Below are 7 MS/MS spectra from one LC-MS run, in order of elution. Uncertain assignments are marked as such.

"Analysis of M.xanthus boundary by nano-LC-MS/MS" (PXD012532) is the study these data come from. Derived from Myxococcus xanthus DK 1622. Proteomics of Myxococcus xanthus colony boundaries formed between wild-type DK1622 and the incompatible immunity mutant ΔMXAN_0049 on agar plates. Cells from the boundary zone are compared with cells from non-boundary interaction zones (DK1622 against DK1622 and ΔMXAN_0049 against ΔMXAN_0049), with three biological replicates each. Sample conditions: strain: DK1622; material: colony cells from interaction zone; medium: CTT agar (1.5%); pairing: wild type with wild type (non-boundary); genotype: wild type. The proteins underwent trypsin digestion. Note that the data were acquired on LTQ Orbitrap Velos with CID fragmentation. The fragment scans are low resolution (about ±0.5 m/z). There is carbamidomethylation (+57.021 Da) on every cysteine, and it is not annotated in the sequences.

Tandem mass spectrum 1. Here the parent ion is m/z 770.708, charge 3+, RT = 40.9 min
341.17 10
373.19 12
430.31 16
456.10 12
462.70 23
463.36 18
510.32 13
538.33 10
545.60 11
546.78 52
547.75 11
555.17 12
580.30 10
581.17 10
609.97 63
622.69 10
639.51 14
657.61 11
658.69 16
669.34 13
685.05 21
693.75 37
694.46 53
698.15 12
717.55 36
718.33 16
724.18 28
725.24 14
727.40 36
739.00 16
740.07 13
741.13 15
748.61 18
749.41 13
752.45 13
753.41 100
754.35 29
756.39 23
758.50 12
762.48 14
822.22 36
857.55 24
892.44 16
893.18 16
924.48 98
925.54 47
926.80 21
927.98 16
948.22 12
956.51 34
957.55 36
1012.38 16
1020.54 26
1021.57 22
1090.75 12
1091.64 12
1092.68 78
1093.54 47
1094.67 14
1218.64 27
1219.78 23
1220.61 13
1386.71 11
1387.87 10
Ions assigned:
y4 430.31
b5 456.10
b12(2+) or b6-NH3 510.32
y11(2+) 546.78
b7-H2O 580.30
b14(2+) 609.97
b15(2+) 658.69
b8 669.34
b16-H2O(2+) 685.05
b16(2+) 693.75
y15(2+) 717.55
y7 756.39
y19(2+) 892.44
y9 924.48
y9 isotope 925.54
y21(2+) 956.51
y22(2+) 1020.54
y11 1092.68
y11 isotope 1093.54
b14 1218.64
b14 isotope 1219.78
b16 1386.71
b16 isotope 1387.87
Candidates:
- AAQQGAAAGEAAAQPAPAPTQPDAK plus a sodium ion in place of a proton (+21.982 Da), site not determined - very likely

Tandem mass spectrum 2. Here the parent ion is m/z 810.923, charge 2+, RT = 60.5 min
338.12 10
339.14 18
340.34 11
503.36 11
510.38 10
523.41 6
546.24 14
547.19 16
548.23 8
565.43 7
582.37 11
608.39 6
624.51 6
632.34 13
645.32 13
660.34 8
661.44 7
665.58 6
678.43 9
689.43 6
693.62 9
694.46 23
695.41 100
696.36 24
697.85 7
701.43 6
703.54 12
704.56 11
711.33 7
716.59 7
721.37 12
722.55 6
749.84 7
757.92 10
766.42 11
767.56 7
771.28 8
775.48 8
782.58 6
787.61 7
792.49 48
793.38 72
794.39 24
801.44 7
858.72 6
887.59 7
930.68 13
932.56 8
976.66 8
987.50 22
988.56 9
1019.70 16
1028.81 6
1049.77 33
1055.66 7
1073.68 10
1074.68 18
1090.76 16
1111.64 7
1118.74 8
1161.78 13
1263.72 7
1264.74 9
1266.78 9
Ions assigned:
y4 503.36
y10(2+) 510.38
y11(2+) 546.24
y6 645.32
b7 689.43
y7 716.59
b8-NH3 787.61
b9-H2O 887.59
y9 932.56
b10 976.66
y10 1019.70
y11-NH3 1073.68
y11 1090.76
b12 1118.74
y12 1161.78
Candidates:
- FVNVAASDTAAANTIR - likely

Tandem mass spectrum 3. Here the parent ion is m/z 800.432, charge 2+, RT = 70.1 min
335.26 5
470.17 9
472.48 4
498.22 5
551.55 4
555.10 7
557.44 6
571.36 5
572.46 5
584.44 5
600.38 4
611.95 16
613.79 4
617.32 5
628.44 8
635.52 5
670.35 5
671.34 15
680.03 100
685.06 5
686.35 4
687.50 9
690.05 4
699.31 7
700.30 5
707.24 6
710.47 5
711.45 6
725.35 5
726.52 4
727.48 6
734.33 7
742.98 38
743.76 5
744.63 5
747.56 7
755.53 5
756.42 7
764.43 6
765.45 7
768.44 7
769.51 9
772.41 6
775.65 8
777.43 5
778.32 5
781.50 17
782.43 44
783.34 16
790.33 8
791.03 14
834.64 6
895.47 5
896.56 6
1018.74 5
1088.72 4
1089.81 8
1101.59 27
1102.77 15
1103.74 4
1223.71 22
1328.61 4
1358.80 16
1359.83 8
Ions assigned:
b6-H2O 686.35
b6-NH3 687.50
b14(2+) 742.98
y7 768.44
y9 896.56
y12 1223.71
b13 1328.61
Candidates:
- YVNPETGAAQLALRP - long shot

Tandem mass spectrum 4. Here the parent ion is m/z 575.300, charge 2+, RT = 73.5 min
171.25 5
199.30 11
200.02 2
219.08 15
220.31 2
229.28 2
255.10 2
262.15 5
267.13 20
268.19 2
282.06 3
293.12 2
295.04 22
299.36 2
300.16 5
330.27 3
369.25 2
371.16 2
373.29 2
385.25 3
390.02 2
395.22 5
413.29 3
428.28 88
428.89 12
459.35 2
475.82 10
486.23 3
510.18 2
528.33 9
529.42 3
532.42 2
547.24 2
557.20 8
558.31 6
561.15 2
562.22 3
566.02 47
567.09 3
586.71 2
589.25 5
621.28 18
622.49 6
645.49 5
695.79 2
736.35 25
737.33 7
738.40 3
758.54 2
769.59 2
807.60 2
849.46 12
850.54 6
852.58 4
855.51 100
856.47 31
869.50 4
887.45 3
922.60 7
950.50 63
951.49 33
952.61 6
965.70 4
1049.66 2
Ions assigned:
a2 171.25
b2 199.30
y2 262.15
b3 300.16
a4 385.25
b4-H2O 395.22
b4 413.29
y8(2+) 475.82
b5 528.33
b5 isotope 529.42
parent-H2O(2+) 566.02
y5 621.28
y6 736.35
y6 isotope 737.33
y7 849.46
y7 isotope 850.54
b8-H2O 869.50
b8 887.45
y8 950.50
y8 isotope 951.49
Candidates:
- VVTLDPFDDK picked at isotope +1 - near certain

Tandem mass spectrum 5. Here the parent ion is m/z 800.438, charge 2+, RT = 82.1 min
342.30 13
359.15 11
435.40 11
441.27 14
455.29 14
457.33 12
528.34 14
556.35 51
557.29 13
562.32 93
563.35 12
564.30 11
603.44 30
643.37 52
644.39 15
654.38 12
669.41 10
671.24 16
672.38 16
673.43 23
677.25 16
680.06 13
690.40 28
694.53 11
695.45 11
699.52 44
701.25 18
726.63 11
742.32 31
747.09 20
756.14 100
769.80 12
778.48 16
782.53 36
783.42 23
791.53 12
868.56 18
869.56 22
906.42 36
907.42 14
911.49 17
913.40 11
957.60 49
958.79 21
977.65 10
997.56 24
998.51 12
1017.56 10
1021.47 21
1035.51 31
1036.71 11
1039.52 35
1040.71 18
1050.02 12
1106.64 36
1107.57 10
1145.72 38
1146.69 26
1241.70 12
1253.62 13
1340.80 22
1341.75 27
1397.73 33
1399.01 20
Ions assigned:
y4-NH3 342.30
y4 359.15
b4 441.27
b5 528.34
y6 603.44
b6 643.37
b6 isotope 644.39
y13(2+) 694.53
b13(2+) 699.52
b14(2+) 756.14
parent-H2O(2+) 791.53
b8 869.56
y9 957.60
y9 isotope 958.79
b9 997.56
b9 isotope 998.51
b11 1241.70
b12 1340.80
b13 1397.73
Candidates:
- VILDSDPEKPFVGLA - near certain

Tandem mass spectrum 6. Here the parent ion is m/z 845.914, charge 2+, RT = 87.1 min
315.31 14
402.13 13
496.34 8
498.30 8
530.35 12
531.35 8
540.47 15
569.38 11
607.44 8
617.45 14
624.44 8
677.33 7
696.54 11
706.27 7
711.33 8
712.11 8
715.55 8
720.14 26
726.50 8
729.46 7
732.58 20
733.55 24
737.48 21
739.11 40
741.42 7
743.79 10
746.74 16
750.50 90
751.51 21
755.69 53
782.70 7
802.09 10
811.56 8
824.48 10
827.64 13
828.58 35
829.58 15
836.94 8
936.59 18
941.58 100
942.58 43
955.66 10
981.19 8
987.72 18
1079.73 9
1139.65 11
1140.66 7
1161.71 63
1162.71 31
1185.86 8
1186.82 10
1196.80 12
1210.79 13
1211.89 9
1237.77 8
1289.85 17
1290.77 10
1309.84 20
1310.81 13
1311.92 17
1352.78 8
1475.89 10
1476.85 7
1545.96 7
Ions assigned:
b4 530.35
b12(2+) 720.14
y12-H2O(2+) 729.46
y7-H2O 732.58
b6-H2O 737.48
y7 750.50
y7 isotope 751.51
b13(2+) or b6 755.69
parent-H2O(2+) 836.94
y8 936.59
b7 941.58
b7 isotope 942.58
b9 1139.65
b9 isotope 1140.66
y10 1161.71
y10 isotope 1162.71
b10 1196.80
y11 1289.85
y11 isotope 1290.77
b11 1309.84
b11 isotope 1310.81
y12 1475.89
y12 isotope 1476.85
Candidates:
- SQWKPQWPTGLEAY - near certain

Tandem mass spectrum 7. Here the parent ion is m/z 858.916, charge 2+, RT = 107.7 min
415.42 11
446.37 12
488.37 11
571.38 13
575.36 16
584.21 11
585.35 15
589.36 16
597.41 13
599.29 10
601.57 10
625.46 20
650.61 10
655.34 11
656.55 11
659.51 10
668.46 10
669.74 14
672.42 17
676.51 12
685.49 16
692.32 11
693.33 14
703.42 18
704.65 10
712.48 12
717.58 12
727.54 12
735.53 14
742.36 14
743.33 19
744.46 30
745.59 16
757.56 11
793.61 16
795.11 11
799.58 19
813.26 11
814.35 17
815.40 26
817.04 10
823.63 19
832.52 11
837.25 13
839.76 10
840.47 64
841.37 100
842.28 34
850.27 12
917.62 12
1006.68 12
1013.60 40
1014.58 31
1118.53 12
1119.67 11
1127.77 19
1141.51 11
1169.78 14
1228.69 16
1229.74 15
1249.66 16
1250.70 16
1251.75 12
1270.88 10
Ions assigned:
y4 446.37
b5 488.37
b6-H2O 571.38
y5 575.36
b6 589.36
y13(2+) 650.61
b7 703.42
y7 717.58
y15(2+) 744.46
y10 1013.60
y10 isotope 1014.58
y11 1127.77
b12 1141.51
y12 1228.69
y12 isotope 1229.74
Candidates:
- DIMGATNPAQAAEGTIR picked at isotope +1 - very likely